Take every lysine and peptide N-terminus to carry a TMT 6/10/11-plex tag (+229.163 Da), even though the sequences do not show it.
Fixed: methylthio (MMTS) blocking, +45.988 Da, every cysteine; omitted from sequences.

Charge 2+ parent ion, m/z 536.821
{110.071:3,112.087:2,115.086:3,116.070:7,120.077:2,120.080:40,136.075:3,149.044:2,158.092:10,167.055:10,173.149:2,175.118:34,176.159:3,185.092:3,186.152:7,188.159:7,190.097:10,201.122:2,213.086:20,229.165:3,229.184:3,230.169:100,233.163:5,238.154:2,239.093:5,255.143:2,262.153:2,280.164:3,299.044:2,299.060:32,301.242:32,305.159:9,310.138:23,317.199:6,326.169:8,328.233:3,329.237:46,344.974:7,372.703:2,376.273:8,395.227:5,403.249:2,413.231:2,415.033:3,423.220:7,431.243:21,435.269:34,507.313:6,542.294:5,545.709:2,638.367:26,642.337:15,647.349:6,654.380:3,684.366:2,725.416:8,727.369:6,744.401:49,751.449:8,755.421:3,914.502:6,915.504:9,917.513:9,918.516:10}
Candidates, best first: {"VPPDLFR": 0.95}
Modified residues: only the fixed ones
Molecular formula: C48[13C]4H82N11[15N]O12
Theoretical neutral mass: 1071.6280 Da
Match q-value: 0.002
Peaks accounted for: whole tag 230.169, y6 744.401, b1 329.237, F immonium 120.080, y1 175.118, y3 435.269, a1 301.242, b4 638.367, internal-PPD 310.138, internal-PD 213.086, y1-NH3 158.092, y2-NH3 305.159, internal-PDL 326.169, b5 751.449, internal-PPDL 423.220, y6-NH3 727.369, y5 647.349, internal-PD-CO 185.092, R-NH3 immonium 112.087, y6^2 372.703

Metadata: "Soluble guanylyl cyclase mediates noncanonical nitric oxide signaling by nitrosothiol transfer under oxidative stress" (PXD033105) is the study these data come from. The study covers Mus musculus and Rattus norvegicus. Proteins were digested with trypsin. MS instrument: Q Exactive HF.